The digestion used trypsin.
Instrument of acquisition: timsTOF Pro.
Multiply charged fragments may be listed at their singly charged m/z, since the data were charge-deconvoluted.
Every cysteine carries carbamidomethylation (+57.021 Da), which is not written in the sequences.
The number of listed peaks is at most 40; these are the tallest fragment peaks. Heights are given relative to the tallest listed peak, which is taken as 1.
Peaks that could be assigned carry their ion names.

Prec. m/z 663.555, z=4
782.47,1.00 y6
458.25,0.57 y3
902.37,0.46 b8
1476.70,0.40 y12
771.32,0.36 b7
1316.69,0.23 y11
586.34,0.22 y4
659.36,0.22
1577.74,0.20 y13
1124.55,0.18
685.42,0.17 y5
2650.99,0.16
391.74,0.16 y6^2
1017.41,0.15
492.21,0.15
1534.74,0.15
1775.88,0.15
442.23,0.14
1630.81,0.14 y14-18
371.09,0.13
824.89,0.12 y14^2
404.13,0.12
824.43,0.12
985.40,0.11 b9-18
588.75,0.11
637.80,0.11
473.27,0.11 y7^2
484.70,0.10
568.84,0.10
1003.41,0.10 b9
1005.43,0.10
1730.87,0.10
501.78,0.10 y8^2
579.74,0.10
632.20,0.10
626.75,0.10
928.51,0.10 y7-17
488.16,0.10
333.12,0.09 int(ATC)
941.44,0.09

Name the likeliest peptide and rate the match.
LCAHMSAMTATCQDAGYPVKPWR - confident

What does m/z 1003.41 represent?
Ion: b9. m/z: 1003.41. Corresponds to the first 9 residues (LCAHMSAMT), charge 1+.

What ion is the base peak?
m/z 782.47, ion y6, the last 6 residues (PVKPWR), charge 1+.

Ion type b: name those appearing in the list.
b7, b8 and b9.

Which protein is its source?
Zonadhesin (Q99ND0), residues 1522 to 1544; number of other genes with the same peptide: 1.